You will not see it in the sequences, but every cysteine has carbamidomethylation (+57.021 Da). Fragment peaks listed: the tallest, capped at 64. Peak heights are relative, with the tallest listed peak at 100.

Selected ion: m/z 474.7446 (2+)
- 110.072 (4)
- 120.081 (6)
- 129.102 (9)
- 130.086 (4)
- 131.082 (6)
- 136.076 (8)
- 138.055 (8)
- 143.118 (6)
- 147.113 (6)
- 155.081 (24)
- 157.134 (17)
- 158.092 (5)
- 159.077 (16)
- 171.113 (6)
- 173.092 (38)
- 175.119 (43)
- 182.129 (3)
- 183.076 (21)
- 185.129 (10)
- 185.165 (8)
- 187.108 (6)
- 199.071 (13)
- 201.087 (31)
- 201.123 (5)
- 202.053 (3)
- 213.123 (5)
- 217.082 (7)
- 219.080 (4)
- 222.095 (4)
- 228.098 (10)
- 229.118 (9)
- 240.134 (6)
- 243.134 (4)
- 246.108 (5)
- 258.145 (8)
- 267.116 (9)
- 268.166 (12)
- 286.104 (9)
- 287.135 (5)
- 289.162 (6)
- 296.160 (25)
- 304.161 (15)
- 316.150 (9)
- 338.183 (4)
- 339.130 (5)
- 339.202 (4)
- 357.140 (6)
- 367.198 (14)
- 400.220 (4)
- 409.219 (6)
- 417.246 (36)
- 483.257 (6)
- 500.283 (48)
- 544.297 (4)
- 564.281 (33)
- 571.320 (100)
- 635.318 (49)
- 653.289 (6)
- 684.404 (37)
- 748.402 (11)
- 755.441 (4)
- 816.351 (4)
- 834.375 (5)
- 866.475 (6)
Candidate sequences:
- EALAM(+15.99)LER (99%)
Modified residues: oxidation on M5
Chemical formula: C39H69N11O14S
Calculated mass: 947.4746 Da
Explained intensity: 61%
Bond coverage: 6 of 7
Neutral mass: 947.475 Da
Order taken from the database: E1-A2
Marked peaks: 158.092: y1-17 | 173.092: a2 | 175.119: y1 | 183.076: b2-18 | 201.087: b2 | 287.135: y2-17 | 296.160: b3-18 | 304.161: y2 | 367.198: b4-18 | 400.220: y3-17 | 417.246: y3 | 500.283: y4-64 | 564.281: y4 | 571.320: y5-64 | 635.318: y5 | 684.404: y6-64 | 748.402: y6 | 755.441: y7-64

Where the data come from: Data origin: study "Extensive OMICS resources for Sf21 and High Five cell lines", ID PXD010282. Species in the dataset: Spodoptera frugiperda and Trichoplusia ni. Recorded for this sample: strain: Sf21; material: cells; extract: tryptic peptides, high pH reversed-phase prefractionated; method: MaxQuant Andromeda peak list, HCD FTMS. The proteins underwent trypsin digestion. Where isotope peaks gave a fragment's charge, it was converted to its singly charged m/z.